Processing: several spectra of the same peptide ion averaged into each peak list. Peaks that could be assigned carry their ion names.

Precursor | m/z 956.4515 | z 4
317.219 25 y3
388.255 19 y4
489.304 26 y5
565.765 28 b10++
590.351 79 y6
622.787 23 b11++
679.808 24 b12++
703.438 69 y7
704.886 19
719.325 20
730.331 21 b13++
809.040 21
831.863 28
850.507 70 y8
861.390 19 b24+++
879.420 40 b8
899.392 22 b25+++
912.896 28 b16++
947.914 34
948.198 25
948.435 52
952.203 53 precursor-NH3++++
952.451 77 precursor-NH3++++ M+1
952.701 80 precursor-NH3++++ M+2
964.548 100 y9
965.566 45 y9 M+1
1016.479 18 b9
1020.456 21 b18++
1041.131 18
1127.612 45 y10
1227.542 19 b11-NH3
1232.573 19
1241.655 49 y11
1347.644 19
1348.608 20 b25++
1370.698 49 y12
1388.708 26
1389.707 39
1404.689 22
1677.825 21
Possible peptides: {"KGNTSLYDHNNNTSDYSKN(deam)GAGIENYNFITTAGLK": "near certain"}
Modified residues: deamidation on N19
Calculated mass: 3821.7769 Da
Matched intensity: 75%
Bond coverage: 18 of 34
From protein: Protease 7 (ompT, P09169)
Taxon: Escherichia coli
Stretches of unproven order: K1-D8, S14-Y16, S17-K18, N19-I23, G33-K35

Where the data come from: Organism(s): Escherichia coli. MS2 fragmentation method: HCD.